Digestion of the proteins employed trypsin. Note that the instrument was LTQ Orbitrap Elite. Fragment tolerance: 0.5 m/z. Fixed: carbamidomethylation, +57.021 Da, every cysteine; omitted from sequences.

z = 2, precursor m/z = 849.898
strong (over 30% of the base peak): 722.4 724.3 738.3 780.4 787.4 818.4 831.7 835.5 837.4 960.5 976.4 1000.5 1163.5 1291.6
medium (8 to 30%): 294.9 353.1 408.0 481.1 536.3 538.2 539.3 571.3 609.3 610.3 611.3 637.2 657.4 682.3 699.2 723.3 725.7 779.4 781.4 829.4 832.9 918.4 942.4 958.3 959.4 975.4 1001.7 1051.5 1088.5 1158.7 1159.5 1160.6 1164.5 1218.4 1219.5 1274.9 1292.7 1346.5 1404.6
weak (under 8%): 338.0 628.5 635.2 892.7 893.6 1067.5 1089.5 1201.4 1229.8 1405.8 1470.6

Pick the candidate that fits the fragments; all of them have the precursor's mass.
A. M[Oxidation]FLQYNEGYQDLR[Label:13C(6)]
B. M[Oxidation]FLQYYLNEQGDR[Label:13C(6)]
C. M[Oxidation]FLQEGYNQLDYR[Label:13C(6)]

B, which is M[Oxidation]FLQYYLNEQGDR[Label:13C(6)]. How many b and y ions does each candidate match? 10 for A, 17 for B and 7 for C.

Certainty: 99%
Interpreted peaks: 353.1 y3, 481.1 y4, 610.3 y5, 724.3 y6, 837.4 y7, 1000.5 y8, 1163.5 y9, 1291.6 y10, 1404.6 y11, 294.9 b2, 408.0 b3, 536.3 b4, 699.2 b5, 975.4 b7, 1089.5 b8, 1218.4 b9, 1346.5 b10, 682.3 b5-NH3, 1201.4 b9-NH3, 611.3 y5 13C, 1001.7 y8 13C, 1164.5 y9 13C, 1292.7 y10 13C, 1405.8 y11 13C